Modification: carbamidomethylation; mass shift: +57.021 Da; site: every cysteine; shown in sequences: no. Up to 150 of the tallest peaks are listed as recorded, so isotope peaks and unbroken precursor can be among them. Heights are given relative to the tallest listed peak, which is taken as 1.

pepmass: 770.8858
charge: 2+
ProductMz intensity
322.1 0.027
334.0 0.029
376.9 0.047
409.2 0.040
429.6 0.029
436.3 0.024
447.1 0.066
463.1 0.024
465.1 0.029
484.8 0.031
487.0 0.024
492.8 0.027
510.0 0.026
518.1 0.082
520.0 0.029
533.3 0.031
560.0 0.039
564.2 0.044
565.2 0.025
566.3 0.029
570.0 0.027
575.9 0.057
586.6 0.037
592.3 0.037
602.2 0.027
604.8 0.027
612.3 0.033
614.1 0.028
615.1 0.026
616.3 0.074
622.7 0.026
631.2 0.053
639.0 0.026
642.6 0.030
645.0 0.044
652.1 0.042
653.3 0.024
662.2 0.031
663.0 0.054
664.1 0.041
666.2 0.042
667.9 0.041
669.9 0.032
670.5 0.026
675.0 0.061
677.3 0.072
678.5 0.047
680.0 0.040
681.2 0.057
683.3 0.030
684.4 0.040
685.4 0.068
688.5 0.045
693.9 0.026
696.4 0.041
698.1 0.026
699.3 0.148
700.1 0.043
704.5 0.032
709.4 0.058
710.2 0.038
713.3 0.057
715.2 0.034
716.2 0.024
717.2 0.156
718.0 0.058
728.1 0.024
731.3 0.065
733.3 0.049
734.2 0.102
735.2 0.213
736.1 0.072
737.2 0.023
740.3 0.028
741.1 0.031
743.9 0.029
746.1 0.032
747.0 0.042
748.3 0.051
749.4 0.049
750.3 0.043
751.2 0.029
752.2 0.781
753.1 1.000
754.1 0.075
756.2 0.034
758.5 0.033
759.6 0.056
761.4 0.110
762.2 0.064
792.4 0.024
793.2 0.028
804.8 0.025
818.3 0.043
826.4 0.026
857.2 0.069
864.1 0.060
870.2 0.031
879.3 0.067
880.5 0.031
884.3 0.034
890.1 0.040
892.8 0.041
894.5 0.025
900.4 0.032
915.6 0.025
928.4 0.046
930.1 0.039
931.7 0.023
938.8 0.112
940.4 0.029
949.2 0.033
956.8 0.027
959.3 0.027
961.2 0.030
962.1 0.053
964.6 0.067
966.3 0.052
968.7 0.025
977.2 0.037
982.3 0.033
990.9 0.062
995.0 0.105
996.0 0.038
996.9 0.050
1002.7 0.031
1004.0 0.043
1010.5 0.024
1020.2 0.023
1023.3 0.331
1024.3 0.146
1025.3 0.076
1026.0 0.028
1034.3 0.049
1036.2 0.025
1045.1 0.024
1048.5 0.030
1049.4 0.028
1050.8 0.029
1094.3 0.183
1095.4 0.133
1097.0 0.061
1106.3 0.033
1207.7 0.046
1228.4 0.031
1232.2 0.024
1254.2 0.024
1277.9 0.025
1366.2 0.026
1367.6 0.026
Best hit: DAFIAGSSDIELFR (confidence 90%)
PTMs: none | Molecular formula: C69H105N17O23 | Theoretical neutral mass: 1539.7569 Da | Precursor mass error: +0.1 ppm | Backbone bonds with an ion: 8 of 13 | Source protein: Peptidase A1 domain-containing protein (KP509_13G071400, A0A8T2TIP8)
Interpreted peaks:
y2 322.1
b3 334.0
b4 447.1
b5 518.1
y4 564.2
b7 662.2
y5 677.3
p-18^2 761.4
y7 879.3
y7 M+1 880.5
b10-18 959.3
b10 977.2
y9 1023.3
y9 M+1 1024.3
y10 1094.3
y10 M+1 1095.4
b11 1106.3

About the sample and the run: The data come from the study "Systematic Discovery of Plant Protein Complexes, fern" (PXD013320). Biological source: Ceratopteris richardii. Sample details: run type: fraction series; material: frond extract; extract: native extract, size exclusion chromatography. The sample was digested using trypsin. Tandem mass spectra were obtained on Orbitrap Fusion. Fragments were measured at unit resolution, so match them within 0.5 m/z.